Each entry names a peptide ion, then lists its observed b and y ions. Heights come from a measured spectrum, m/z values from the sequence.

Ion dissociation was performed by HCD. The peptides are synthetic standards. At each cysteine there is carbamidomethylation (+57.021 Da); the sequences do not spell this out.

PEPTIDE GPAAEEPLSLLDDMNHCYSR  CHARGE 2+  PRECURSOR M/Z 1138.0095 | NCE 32
ion 155.081: 17 = b2
ion 175.119: 17 = y1
ion 226.119: 33 = b3
ion 297.156: 13 = b4
ion 426.198: 22 = b5
ion 555.241: 15 = b6
ion 585.245: 23 = y4
ion 836.347: 13 = y6
ion 860.893: 53 = y14^2
ion 967.387: 33 = y7
ion 1082.414: 30 = y8
ion 1197.441: 33 = y9
ion 1310.525: 34 = y10
ion 1423.609: 29 = y11
ion 1510.641: 27 = y12
ion 1720.778: 100 = y14
ion 1850.805: 11 = b17
ion 1978.863: 18 = y16

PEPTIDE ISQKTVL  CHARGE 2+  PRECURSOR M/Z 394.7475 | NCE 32
ion 132.102: 100 = y1
ion 201.123: 73 = b2
ion 231.170: 13 = y2
ion 329.182: 6 = b3
ion 332.218: 8 = y3
ion 338.205: 5 = y6^2
ion 457.277: 32 = b4
ion 460.313: 90 = y4
ion 558.325: 32 = b5
ion 588.372: 15 = y5
ion 657.393: 24 = b6
ion 675.404: 87 = y6

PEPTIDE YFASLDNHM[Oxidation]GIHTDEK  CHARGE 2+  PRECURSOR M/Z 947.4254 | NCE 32
ion 147.113: 13 = y1
ion 276.155: 47 = y2
ion 311.139: 100 = b2
ion 382.176: 29 = b3
ion 391.182: 27 = y3
ion 469.208: 17 = b4
ion 492.230: 56 = y4
ion 599.269: 7 = y10^2
ion 629.289: 63 = y5
ion 697.319: 9 = b6
ion 713.325: 10 = y12^2
ion 742.373: 9 = y6
ion 752.338: 9 = b13^2
ion 756.841: 17 = y13^2
ion 792.360: 27 = y14^2
ion 799.394: 39 = y7
ion 809.851: 13 = b14^2
ion 865.894: 7 = y15^2
ion 946.430: 16 = y8
ion 948.421: 94 = b8
ion 1083.489: 13 = y9
ion 1152.478: 9 = b10
ion 1197.532: 11 = y10
ion 1265.562: 11 = b11
ion 1312.559: 17 = y11